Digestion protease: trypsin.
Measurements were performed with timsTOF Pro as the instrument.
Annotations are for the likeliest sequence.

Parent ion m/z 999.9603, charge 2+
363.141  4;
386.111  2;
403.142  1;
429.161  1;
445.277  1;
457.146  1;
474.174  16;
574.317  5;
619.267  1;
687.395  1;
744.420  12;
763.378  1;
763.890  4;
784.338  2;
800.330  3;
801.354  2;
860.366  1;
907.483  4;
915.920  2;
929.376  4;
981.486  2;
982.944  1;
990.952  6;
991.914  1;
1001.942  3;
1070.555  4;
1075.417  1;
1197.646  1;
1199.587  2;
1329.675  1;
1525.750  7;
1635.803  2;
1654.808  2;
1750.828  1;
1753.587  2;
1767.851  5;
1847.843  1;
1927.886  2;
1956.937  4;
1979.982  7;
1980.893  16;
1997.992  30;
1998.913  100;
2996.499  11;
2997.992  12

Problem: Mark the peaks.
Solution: y4 (445.277); y5 +E (574.317); y6 +I (687.395); y7 +G (744.420); y8 +Y (907.483); y9 +Y (1070.555); y10 +E (1199.587); y13 +PTQ (1525.750); y13(2+) (763.378); y15 +NQ (1767.851); y16 +C(cam) (1927.886); b4 (474.174); b7 +PTQ (800.330); b8 +E (929.376); y14-H2O (1635.803); y15-NH3 (1750.828); b4-NH3 (457.146); b9-NH3 (1075.417); parent-H2O(2+) (990.952); parent (1998.913); internal-PTQEY (619.267)

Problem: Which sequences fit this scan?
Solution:
1. AC(cam)NQPTQEYYGIENLAK, 99%

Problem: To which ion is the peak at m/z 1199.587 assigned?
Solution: The m/z 1199.587 peak is y10, meaning the last 10 residues (EYYGIENLAK), charge 1+.

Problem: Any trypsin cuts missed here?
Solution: No, none.

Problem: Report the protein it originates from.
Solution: Complement component C8 beta chain (c8b, A0A6P6JSI2, Carassius auratus), residues 143 to 159.